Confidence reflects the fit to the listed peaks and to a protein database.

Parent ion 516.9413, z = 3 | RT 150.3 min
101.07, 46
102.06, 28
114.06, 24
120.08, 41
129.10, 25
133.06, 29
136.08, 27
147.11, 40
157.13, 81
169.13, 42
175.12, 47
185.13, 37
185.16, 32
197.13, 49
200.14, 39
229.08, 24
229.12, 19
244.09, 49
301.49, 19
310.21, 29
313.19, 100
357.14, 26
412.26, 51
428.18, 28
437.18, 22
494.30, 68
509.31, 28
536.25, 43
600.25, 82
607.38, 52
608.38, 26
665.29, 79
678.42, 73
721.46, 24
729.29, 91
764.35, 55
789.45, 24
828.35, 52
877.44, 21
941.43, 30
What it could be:
1. ALQVPVLVEYM[+15.9949]DR (prob. 99%)
PTMs: oxidation on M11
Mass error: +0.2 ppm
Intensity explained: 65%
Backbone bonds with an ion: 10 of 12
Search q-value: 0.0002
Protein match: ubiquitinyl hydrolase 1 (OTUB1, A0A8V0X5G9)
Protein's organism: Gallus gallus
Measured neutral mass: 1547.802 Da
Residues whose order the peaks leave open: A1-L2, M11-D12
Ions assigned: 175.12 y1 +R, 437.18 y3 +M[+15.9949]D, 600.25 y4 +Y, 729.29 y5 +E, 828.35 y6 +V, 941.43 y7 +L, 185.13 b2 +AL, 313.19 b3 +Q, 412.26 b4 +V, 509.31 b5 +P, 608.38 b6 +V, 721.46 b7 +L, 536.25 y4-CH4SO, 665.29 y5-CH4SO, 764.35 y6-CH4SO, 877.44 y7-CH4SO, 157.13 a2, 169.13 internal-VP-CO, 197.13 internal-VP, 229.12 internal-VE, 310.21 internal-PVL, 101.07 Q immonium, 102.06 E immonium, 136.08 Y immonium

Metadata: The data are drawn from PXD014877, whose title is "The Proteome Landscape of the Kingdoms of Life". Sample conditions: organism: Gallus gallus; fraction: high-pH fraction 7. Proteins were proteolysed with trypsin. Fragmentation was carried out by HCD, with Q Exactive as the instrument.